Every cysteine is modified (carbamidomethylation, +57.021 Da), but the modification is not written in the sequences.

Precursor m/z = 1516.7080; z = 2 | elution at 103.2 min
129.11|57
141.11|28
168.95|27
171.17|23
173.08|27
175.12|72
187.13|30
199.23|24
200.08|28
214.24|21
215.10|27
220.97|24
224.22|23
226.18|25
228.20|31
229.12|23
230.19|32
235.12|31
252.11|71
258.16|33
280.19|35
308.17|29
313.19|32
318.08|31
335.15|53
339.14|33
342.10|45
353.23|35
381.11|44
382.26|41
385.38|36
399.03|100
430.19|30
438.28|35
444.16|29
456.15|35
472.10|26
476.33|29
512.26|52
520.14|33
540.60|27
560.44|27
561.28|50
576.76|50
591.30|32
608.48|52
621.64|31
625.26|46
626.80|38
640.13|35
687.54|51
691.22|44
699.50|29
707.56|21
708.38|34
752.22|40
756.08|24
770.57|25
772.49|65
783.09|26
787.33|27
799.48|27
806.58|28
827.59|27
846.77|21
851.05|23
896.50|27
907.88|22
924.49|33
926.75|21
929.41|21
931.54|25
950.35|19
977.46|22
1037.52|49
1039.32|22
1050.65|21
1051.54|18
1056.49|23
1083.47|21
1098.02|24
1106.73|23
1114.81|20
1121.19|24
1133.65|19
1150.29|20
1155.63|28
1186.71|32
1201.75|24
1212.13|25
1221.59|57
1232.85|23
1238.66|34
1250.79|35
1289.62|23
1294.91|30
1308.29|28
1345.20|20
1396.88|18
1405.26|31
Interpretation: NHM(ox)IIM(ox)PDADLDQAVDALIGAGYGSAGER
Posterior probability: 0.99
Modifications: oxidation on M3 and oxidation on M6; Molecular formula: C127H202N36O46S2; Share of listed intensity explained: 21%; Bond coverage: 11 of 28; From protein: methylmalonate-semialdehyde dehydrogenase (CoA acylating) (mmsA, I7F8Q0); Residues: 253-281; Neutral mass: 3031.401 Da
What each peak is: 175.12 -> y1 | 224.22 -> a2 | 235.12 -> b2-17 | 252.11 -> b2 | 381.11 -> b3-18 | 399.03 -> b3 | 512.26 -> b4 | 625.26 -> b5 | 772.49 -> b6 | 799.48 -> b14^2 | 924.49 -> y10 | 1037.52 -> y11 | 1083.47 -> b20^2 | 1221.59 -> y13

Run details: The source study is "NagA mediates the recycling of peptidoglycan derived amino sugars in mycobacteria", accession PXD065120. This one is from Mycolicibacterium smegmatis. The sample: material: whole cells; medium: Middlebrook 7H9; time: mid-exponential phase (OD600 0.8); genotype: nagA deletion mutant. Protein digestion was performed with trypsin. The peptides were measured on Orbitrap Fusion. Fragments were measured at unit resolution, so match them within 0.5 m/z.